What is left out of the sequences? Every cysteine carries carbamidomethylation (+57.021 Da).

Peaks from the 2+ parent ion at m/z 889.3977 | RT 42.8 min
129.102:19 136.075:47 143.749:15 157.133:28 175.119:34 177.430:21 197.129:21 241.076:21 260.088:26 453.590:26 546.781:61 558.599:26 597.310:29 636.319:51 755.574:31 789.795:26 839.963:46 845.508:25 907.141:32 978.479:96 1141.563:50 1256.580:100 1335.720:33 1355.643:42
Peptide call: SGDYVDYGWVTCTVR
Posterior probability: 0.99
Next best: none
Modifications: only the fixed ones
Share of listed intensity explained: 49%
Bond coverage: 7 of 14
Organism: Pseudoramibacter alactolyticus
Order taken from the database: S1-D3, G8-V10, T11-V14
Explained peaks:
129.102 19 ?
136.075 47 imm. Y
143.749 15 ?
157.133 28 ?
175.119 34 y1
177.430 21 ?
197.129 21 ?
241.076 21 ?
260.088 26 b3
453.590 26 ?
546.781 61 ?
558.599 26 ?
597.310 29 ?
636.319 51 y5
755.574 31 ?
789.795 26 ?
839.963 46 ?
845.508 25 ?
907.141 32 ?
978.479 96 y8
1141.563 50 y9
1256.580 100 y10
1335.720 33 ?
1355.643 42 y11

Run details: Species in the dataset: Anaerostipes caccae and Pseudoramibacter alactolyticus. Sample details: material: cells; time: mid-exponential phase. Digestion was done with trypsin. Precursors were fragmented using HCD; instrument: Q Exactive.